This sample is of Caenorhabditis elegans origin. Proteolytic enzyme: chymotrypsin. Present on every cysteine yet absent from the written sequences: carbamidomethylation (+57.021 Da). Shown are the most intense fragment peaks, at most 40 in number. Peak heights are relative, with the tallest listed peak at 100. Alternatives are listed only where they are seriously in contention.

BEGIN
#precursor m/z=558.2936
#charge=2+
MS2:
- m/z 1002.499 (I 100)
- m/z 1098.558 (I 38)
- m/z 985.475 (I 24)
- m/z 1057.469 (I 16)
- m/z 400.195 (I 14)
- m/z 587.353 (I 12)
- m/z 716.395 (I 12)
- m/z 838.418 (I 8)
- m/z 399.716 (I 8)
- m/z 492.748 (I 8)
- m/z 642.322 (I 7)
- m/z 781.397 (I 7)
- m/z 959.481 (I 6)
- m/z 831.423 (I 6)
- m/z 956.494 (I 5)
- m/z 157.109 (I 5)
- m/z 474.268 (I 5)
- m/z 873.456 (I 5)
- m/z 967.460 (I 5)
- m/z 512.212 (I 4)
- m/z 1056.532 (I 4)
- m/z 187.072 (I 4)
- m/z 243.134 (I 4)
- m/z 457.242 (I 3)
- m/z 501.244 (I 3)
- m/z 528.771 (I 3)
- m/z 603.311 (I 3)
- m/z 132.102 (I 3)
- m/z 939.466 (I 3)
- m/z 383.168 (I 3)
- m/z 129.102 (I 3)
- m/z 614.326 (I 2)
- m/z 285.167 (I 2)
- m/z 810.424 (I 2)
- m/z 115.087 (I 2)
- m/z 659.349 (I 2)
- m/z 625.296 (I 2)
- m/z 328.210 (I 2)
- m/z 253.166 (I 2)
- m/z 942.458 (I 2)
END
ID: RQDEIRGEL [high]
Share of listed intensity explained: 35%; Bond coverage: 7 of 8; Source protein: Ig-like domain-containing protein (mrps-27, G5ECC9); Species: Caenorhabditis elegans
Marked peaks: 400.20 is b3; 587.35 is y5; 716.40 is y6; 838.42 is b7-NH3; 399.72 is b6^2; 492.75 is b8^2; 642.32 is b5; 781.40 is b6-NH3; 959.48 is y8; 831.42 is y7; 474.27 is y4; 967.46 is b8-NH3; 512.21 is b4-NH3; 243.13 is y2-H2O; 457.24 is y4-NH3; 132.10 is y1; 383.17 is b3-NH3; 614.33 is a5; 285.17 is b2; 625.30 is b5-NH3; 942.46 is y8-NH3